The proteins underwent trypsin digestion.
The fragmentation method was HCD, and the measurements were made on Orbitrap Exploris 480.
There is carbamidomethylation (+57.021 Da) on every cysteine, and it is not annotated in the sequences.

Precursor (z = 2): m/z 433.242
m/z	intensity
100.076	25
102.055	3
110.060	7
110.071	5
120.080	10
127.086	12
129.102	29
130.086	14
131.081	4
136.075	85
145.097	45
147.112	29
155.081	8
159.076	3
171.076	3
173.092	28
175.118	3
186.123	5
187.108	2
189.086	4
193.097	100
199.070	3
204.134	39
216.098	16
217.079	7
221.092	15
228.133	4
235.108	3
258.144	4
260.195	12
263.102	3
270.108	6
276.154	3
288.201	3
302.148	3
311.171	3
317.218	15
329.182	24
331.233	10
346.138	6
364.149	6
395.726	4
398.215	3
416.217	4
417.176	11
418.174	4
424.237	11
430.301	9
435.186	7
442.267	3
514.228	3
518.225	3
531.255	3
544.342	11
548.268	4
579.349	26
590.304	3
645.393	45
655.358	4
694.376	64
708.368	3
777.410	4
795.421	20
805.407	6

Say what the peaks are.
147.112 [y(1) +K], 204.134 [y(2) +G], 317.218 [y(3) +I], 430.301 [y(4) +L], 544.342 [y(5) +N], 645.393 [y(6) +T], 221.092 [b(2) +GY], 129.102 [y(1)-H2O], 130.086 [y(1)-NH3], 186.123 [y(2)-H2O], 187.108 [y(2)-NH3], 395.726 [y(7)-H2O++], 418.174 [b(4)-H2O], 531.255 [b(5)-H2O], 193.097 [a(2)], 424.237 [p-H2O++], 216.098 [int(TN)], 228.133 [int(NL)], 311.171 [int(TNL-H2O)], 329.182 [int(TNL)], 442.267 [int(TNLI)], 136.075 [imm Y]

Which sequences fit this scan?
GYTNLIGK (prob. 0.99)

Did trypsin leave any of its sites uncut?
Zero missed sites.

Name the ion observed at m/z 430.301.
m/z 430.301 is due to y(4), that is, the last 4 residues (LIGK), charge 1+.